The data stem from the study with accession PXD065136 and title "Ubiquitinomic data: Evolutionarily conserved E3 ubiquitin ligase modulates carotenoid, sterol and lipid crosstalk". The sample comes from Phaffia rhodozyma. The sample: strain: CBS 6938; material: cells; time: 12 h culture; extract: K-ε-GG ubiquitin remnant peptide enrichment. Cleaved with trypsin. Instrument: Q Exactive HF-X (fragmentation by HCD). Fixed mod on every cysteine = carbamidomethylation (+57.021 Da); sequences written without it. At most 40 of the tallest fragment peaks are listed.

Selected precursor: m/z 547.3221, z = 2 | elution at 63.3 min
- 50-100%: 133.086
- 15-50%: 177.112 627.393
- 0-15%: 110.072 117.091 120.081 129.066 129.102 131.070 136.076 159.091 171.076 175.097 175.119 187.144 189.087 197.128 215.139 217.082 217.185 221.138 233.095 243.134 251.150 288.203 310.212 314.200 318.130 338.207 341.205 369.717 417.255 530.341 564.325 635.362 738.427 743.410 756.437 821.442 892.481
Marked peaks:
y1	175.12
a2	197.13
y2	288.20
a3	310.21
y4(2+)	314.20
b3	338.21
y5-H2O(2+)	369.72
y3	530.34
y4	627.39
y5-H2O	738.43
y5	756.44
Best hit: (-17.03)-QLLEPK(+114.04)LR (0.99)
Chemical formula: C49H84N14O14 | Theoretical neutral mass: 1092.6291 Da | Precursor error: +0.5 ppm | Share of listed intensity explained: 27% | Backbone bonds with an ion: 5 of 7 | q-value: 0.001 | Neutral mass: 1092.630 Da | Order taken from the database: Q1-L3